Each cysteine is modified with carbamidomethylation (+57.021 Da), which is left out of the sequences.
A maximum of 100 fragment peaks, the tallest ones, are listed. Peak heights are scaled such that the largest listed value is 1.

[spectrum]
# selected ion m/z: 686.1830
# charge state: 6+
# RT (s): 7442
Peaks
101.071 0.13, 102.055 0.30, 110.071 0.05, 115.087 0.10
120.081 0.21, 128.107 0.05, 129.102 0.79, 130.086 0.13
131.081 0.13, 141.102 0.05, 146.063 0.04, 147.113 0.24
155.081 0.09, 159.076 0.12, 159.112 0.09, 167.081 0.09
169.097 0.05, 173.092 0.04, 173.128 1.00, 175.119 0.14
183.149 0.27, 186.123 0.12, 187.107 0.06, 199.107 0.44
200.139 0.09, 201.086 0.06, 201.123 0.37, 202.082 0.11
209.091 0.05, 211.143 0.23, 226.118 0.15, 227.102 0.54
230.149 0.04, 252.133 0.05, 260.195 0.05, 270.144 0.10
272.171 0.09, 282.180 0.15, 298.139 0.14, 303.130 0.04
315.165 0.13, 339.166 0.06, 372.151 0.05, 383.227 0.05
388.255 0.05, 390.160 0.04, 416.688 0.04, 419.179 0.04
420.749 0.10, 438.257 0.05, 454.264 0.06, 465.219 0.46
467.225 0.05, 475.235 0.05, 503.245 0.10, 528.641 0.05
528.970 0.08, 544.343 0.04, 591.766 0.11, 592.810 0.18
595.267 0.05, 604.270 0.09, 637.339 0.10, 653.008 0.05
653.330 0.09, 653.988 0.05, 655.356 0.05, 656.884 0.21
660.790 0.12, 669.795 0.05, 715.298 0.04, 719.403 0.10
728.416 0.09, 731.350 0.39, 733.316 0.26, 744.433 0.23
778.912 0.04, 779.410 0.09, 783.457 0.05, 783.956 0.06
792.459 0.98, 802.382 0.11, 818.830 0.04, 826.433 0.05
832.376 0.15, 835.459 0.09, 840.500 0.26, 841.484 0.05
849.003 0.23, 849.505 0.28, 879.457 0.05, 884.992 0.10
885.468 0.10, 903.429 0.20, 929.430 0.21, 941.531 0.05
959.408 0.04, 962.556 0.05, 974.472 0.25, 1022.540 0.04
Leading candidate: no reliable match
Measured neutral mass: 4111.054 Da

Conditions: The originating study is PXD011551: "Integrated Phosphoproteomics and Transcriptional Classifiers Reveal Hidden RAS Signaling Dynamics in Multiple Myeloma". In terms of species, the sample is from Homo sapiens. Experimental condition: health: multiple myeloma; strain: AMO-1; extract: phosphopeptide enrichment (Fe3+-IMAC). The digest was prepared with trypsin. Fragmentation: HCD; instrument: Q Exactive Plus.